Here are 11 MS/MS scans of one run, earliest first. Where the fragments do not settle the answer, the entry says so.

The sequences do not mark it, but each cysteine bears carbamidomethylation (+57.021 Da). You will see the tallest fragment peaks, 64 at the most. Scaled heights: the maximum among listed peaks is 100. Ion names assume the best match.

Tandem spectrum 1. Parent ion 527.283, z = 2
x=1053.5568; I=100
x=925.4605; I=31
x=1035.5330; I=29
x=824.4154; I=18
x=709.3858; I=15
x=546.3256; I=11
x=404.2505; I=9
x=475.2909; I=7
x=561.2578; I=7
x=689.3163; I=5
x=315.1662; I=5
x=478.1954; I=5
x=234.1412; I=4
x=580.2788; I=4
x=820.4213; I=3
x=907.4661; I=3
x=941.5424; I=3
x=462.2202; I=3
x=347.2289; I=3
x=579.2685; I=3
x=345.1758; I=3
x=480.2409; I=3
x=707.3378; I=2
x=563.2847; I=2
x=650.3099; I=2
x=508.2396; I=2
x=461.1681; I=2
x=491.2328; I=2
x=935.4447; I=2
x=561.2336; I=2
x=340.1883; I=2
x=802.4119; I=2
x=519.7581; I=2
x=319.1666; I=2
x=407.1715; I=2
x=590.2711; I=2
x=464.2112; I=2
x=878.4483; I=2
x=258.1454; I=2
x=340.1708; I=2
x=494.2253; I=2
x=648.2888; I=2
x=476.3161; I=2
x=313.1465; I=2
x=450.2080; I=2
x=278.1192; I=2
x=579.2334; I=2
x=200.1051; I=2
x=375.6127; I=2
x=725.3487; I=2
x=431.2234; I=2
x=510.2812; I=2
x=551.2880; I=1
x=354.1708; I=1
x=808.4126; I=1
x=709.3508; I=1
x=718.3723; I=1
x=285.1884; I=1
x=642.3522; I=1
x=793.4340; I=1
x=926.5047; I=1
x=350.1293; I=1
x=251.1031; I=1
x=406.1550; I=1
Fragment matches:
234.1412 → y(2)
347.2289 → y(3)
404.2505 → y(4)
475.2909 → y(5)
546.3256 → y(6)
709.3858 → y(7)
824.4154 → y(8)
925.4605 → y(9)
345.1758 → b(3)
508.2396 → b(4)
579.2685 → b(5)
650.3099 → b(6)
707.3378 → b(7)
354.1708 → b(7) 2+
820.4213 → b(8)
561.2578 → b(5)-H2O
689.3163 → b(7)-H2O
802.4119 → b(8)-H2O
1053.5568 → precursor
258.1454 → GLS internal
What it could be:
- KTDYAAGLSK - high, 99%

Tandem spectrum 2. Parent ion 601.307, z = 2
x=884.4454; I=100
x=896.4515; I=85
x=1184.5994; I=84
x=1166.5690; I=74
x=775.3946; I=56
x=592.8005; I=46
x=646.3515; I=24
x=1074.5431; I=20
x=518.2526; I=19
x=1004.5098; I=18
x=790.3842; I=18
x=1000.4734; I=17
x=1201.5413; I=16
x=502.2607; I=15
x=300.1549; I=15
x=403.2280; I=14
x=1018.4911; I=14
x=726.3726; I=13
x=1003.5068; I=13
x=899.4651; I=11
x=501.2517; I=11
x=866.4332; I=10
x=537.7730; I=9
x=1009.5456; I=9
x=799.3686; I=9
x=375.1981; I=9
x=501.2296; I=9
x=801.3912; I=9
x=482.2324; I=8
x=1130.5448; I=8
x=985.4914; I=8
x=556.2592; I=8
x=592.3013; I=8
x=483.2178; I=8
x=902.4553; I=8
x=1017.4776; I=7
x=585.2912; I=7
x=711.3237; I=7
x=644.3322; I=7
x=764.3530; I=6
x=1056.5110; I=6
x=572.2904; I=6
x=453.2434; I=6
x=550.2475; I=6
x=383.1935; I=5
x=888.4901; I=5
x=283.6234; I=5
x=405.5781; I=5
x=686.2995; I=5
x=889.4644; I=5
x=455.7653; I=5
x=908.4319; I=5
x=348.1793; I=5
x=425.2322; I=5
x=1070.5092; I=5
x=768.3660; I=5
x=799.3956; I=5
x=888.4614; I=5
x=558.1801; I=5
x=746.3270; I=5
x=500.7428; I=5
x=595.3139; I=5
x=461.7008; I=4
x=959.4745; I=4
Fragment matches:
646.3515 → y(4)
902.4553 → y(7)
1017.4776 → y(8)
300.1549 → b(3)
884.4454 → y(7)-H2O
1000.4734 → y(8)-NH3
500.7428 → y(8)-NH3 2+
1070.5092 → y(9)-H2O
482.2324 → b(5)-NH3
592.3013 → precursor-H2O 2+
592.8005 → precursor-NH3 2+
What it could be:
- LADQAGWRER - fairly high, 90%

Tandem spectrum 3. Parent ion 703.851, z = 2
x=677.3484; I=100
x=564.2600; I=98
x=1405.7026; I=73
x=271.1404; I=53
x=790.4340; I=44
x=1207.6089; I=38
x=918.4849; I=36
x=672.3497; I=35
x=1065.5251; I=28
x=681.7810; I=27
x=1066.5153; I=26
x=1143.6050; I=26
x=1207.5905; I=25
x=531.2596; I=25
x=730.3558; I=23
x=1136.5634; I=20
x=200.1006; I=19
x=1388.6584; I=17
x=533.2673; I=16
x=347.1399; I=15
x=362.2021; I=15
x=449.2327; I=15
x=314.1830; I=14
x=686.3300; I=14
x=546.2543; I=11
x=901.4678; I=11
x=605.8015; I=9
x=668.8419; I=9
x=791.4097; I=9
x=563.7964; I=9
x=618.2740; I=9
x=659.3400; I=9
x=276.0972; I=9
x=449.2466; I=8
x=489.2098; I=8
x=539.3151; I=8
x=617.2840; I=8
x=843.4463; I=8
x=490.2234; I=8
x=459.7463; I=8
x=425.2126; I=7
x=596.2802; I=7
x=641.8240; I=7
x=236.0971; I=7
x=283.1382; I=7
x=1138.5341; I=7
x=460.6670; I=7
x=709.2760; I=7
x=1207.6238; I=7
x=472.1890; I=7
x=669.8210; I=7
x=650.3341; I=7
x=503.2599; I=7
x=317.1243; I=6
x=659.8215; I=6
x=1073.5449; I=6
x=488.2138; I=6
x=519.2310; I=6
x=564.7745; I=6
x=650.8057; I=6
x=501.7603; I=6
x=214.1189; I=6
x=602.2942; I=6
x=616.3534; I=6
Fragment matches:
362.2021 → y(4)
449.2327 → y(5)
564.2600 → y(6)
677.3484 → y(7)
790.4340 → y(8)
918.4849 → y(9)
459.7463 → y(9) 2+
1065.5251 → y(10)
533.2673 → y(10) 2+
1136.5634 → y(11)
1207.5905 → y(12)
200.1006 → b(2)
271.1404 → b(3)
489.2098 → b(5)
730.3558 → b(7)
843.4463 → b(8)
546.2543 → y(6)-H2O
659.3400 → y(7)-H2O
901.4678 → y(9)-NH3
1143.6050 → y(12)-CH4SO
659.8215 → y(13)-NH3 2+
425.2126 → b(5)-CH4SO
472.1890 → b(5)-NH3
347.1399 → AM[Oxidation]Q internal
What it could be:
- AQAAM[Oxidation]QLIDSGSAK - high, 99%

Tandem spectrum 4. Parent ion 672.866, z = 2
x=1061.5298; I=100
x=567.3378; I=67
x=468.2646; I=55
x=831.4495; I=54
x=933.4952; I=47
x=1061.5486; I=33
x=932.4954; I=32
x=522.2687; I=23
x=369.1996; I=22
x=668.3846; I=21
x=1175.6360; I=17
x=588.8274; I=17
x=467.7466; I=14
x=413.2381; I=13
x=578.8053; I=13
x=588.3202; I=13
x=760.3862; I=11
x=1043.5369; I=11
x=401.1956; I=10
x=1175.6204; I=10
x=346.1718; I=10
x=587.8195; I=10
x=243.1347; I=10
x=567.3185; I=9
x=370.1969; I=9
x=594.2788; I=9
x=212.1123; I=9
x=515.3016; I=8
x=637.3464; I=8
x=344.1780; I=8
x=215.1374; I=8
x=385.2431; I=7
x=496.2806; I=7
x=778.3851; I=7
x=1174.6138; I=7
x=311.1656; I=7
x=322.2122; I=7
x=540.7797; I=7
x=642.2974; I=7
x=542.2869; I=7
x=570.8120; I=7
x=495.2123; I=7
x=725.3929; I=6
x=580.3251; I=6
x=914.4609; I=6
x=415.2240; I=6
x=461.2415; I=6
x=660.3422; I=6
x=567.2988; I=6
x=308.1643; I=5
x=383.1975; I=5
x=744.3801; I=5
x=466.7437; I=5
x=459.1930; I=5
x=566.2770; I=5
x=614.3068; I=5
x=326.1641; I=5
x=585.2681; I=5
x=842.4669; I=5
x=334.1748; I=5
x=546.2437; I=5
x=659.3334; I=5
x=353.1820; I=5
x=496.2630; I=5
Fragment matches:
369.1996 → y(3)
468.2646 → y(4)
567.3378 → y(5)
668.3846 → y(6)
831.4495 → y(7)
932.4954 → y(8)
466.7437 → y(8) 2+
1061.5298 → y(9)
1174.6138 → y(10)
587.8195 → y(10) 2+
637.3464 → y(11) 2+
413.2381 → b(4)
778.3851 → b(7)
1043.5369 → y(9)-H2O
522.2687 → y(9)-H2O 2+
578.8053 → y(10)-H2O 2+
496.2806 → b(5)-H2O
659.3334 → b(6)-H2O
760.3862 → b(7)-H2O
385.2431 → a(4)
215.1374 → IE-CO internal
243.1347 → IE internal
344.1780 → IET internal
588.3202 → y(10) 2+ 13C
588.8274 → y(10) 2+ 13C2
1175.6204 → y(10) 13C
What it could be:
- AVIETYTVVHGR - high, 99%

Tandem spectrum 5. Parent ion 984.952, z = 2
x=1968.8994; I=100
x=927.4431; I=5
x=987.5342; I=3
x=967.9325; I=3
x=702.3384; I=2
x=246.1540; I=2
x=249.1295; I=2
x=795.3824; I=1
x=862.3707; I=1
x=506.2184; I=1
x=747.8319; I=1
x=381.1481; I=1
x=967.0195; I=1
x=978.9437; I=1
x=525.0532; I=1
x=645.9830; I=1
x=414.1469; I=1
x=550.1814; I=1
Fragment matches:
246.1540 → y(2)
927.4431 → y(17) 2+
381.1481 → b(3)
862.3707 → b(16) 2+
550.1814 → b(5)-NH3
1968.8994 → precursor
What it could be:
- DHQADATALDDLGREDAR - low, 60%

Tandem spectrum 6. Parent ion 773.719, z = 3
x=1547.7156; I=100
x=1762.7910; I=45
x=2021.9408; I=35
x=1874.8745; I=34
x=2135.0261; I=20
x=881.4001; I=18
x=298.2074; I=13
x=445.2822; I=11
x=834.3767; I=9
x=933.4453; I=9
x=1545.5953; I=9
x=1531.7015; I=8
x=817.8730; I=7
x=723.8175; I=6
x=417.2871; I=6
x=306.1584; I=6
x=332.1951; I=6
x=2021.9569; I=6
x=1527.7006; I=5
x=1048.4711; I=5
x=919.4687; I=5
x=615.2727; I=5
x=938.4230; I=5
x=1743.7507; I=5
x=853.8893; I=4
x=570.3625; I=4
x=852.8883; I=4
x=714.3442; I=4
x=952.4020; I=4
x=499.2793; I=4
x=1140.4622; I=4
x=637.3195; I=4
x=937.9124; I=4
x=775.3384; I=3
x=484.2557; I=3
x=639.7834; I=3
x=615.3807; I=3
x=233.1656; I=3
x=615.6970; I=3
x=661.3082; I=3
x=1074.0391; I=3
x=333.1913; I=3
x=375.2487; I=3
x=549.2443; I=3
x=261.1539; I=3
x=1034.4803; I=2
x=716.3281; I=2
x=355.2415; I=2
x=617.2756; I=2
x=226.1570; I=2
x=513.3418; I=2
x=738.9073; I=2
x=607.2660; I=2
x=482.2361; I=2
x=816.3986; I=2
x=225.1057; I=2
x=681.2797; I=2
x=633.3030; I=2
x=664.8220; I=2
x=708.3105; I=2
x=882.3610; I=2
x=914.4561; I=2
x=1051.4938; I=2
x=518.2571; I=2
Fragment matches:
306.1584 → y(2)
549.2443 → y(4)
952.4020 → y(7)
1140.4622 → y(9)
852.8883 → y(15) 2+
881.4001 → y(16) 2+
1874.8745 → y(17)
2021.9408 → y(18)
2135.0261 → y(19)
298.2074 → b(3)
445.2822 → b(4)
615.3807 → b(6)
417.2871 → a(4)
What it could be:
- ALLFLGAGSVIHGMHHEQDMR - fairly high, 90%

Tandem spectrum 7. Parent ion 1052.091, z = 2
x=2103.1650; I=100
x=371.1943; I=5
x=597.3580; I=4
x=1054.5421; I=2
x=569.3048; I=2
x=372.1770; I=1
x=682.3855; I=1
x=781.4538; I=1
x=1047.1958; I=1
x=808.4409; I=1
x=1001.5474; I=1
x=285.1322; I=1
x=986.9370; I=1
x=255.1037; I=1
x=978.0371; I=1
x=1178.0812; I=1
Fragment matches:
371.1943 → b(3)
597.3580 → b(5)
2103.1650 → precursor
What it could be:
- LEQILTKDEILELYLNR - low, 60%

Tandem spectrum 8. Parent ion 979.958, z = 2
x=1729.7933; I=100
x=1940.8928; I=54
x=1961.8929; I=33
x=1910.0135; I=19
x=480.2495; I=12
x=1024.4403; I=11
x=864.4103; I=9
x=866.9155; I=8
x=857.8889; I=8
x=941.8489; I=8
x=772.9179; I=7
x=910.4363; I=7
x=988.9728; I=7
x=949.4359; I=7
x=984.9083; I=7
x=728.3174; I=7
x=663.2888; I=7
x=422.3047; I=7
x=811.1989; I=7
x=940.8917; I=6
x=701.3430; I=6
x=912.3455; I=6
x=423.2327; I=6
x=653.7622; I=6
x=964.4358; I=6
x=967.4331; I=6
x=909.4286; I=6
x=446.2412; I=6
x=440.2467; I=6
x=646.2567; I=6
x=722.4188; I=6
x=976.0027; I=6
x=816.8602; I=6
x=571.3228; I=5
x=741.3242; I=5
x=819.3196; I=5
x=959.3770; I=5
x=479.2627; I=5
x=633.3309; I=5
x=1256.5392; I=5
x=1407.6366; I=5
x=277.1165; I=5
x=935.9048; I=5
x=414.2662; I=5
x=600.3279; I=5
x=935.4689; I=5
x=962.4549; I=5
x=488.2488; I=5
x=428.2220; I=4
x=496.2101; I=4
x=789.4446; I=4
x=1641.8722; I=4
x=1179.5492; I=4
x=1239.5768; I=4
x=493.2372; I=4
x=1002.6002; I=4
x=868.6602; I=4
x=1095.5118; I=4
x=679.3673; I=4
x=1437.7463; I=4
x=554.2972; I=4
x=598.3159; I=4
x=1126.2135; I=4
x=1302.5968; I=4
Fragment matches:
663.2888 → y(5)
909.4286 → y(7)
1024.4403 → y(8)
1729.7933 → y(15)
440.2467 → b(4)
554.2972 → b(6)
864.4103 → b(8)
935.4689 → b(9)
646.2567 → y(5)-NH3
479.2627 → b(5)-H2O
480.2495 → b(5)-NH3
1179.5492 → b(11)-H2O
488.2488 → PIGGY internal
What it could be:
- QTPIGGYFADFVCEQAR - fairly high, 90%

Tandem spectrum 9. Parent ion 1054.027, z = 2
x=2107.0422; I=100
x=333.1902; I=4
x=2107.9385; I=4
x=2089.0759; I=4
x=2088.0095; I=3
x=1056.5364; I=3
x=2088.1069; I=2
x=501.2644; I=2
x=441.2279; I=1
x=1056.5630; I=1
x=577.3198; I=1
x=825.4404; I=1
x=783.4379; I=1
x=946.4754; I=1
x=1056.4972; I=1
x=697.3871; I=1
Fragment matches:
333.1902 → y(2)
577.3198 → y(4)
946.4754 → y(17) 2+
501.2644 → b(5)
697.3871 → b(7)
825.4404 → b(9)
2107.0422 → precursor
What it could be:
- KSDGLPVGAVQGFCNMLWK - fairly high, 90%

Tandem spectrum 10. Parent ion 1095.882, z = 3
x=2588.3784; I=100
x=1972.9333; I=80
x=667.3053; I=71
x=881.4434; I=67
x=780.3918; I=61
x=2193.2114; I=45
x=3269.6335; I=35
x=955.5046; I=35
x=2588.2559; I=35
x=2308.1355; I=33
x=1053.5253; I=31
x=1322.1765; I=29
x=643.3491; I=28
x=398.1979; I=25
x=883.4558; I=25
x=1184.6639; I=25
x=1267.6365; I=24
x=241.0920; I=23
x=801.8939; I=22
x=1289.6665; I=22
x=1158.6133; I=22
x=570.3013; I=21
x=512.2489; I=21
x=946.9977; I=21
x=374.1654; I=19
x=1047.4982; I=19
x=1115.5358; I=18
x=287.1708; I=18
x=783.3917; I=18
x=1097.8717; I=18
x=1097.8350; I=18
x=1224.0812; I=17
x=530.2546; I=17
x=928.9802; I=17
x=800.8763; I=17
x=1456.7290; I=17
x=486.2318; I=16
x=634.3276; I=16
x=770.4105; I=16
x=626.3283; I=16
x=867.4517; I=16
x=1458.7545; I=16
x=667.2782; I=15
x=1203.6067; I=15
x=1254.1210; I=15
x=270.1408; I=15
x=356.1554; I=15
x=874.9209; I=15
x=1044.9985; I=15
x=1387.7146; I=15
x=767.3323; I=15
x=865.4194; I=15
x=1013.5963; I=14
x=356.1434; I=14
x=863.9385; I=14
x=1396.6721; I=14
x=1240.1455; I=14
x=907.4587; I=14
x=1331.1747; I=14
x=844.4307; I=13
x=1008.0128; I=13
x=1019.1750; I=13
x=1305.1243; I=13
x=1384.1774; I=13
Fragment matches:
667.3053 → y(6)
780.3918 → y(7)
881.4434 → y(8)
1267.6365 → y(12)
1972.9333 → y(19)
1115.5358 → y(21) 2+
1322.1765 → y(25) 2+
1456.7290 → y(28) 2+
374.1654 → b(4)
530.2546 → b(6)
643.3491 → b(7)
955.5046 → b(10)
1184.6639 → b(12)
770.4105 → b(15) 2+
1053.5253 → b(21) 2+
865.4194 → y(17)-NH3 2+
356.1554 → b(4)-H2O
512.2489 → b(6)-H2O
863.9385 → b(17)-NH3 2+
1044.9985 → b(21)-NH3 2+
356.1434 → EPE internal
What it could be:
- NTSAGVINVVTKEPEFGFGASAEVTLGNYDAK - fairly high, 90%

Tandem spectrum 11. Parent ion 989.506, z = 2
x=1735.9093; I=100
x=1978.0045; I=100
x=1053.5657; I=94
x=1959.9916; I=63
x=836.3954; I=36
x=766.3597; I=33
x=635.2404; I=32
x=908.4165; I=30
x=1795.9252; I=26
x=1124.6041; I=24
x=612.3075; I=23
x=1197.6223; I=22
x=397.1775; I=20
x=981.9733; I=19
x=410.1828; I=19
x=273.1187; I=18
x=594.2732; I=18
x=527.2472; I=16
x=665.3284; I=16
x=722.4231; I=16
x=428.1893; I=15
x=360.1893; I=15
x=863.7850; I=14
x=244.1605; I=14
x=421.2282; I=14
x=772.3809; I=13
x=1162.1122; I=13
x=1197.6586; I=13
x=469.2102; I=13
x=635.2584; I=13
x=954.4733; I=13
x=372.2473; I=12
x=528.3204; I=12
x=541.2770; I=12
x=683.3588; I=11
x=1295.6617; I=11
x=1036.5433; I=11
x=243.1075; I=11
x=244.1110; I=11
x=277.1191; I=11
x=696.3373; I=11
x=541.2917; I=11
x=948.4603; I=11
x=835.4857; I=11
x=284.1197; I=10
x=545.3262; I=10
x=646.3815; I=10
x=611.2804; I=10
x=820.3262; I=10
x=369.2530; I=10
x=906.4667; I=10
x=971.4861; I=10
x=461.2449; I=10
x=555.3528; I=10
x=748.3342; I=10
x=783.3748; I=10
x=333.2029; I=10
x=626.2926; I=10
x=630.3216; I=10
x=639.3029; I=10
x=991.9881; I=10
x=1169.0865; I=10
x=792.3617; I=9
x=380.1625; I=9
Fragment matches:
545.3262 → y(5)
646.3815 → y(6)
1053.5657 → y(9)
1124.6041 → y(10)
1735.9093 → y(16)
243.1075 → b(2)
397.1775 → b(4)
783.3748 → b(7)
1036.5433 → y(9)-NH3
380.1625 → b(4)-NH3
766.3597 → b(7)-NH3
836.3954 → b(8)-H2O
908.4165 → b(9)-NH3
1978.0045 → precursor
428.1893 → PGSW internal
541.2770 → PGSWL internal
What it could be:
- QNPGSWLAAPFYTLTSPK - fairly high, 90%

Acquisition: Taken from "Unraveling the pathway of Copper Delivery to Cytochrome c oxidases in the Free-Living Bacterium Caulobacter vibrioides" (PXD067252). In terms of species, the sample is from Caulobacter vibrioides NA1000. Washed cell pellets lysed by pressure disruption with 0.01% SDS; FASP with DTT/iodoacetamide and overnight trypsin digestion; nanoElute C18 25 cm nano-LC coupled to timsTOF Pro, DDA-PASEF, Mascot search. Recorded for this sample: strain: NA1000; material: whole cells. Digestion: trypsin. Acquisition was done on timsTOF Pro.